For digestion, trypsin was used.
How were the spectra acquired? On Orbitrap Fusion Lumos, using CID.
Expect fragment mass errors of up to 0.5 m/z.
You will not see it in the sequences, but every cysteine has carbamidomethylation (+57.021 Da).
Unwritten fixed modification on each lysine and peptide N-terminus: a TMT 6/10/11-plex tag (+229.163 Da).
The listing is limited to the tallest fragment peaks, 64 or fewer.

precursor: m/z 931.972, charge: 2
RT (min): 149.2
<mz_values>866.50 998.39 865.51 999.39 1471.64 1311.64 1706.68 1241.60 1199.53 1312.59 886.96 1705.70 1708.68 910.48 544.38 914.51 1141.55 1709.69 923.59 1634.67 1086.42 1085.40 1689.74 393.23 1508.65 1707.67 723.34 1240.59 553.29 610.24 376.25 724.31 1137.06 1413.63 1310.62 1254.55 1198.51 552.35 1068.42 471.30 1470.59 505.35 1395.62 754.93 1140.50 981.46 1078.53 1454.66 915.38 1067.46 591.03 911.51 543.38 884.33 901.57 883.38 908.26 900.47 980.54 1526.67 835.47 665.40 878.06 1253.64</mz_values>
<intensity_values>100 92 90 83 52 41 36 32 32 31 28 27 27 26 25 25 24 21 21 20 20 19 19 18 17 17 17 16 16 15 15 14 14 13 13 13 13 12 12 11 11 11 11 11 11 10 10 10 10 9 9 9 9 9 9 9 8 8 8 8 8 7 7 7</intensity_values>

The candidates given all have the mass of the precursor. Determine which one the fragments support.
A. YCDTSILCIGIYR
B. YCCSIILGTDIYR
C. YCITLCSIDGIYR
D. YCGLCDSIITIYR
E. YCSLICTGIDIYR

YCGLCDSIITIYR, option D. The b and y ion matches total 4 for A, 5 for B, 5 for C, 17 for D and 5 for E.

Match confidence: 0.99
Annotation: b6 998.39, y7 865.51, b9 1311.64, b9 isotope 1312.59, b7 1085.40, b1 393.23, b4 723.34, b2 553.29, b3 610.24, y11 1310.62, b8 1198.51, y4 552.35, y12 1470.59, y9 1140.50, b7-H2O 1067.46, b5 883.38, y8 980.54, y5 665.40, y10 1253.64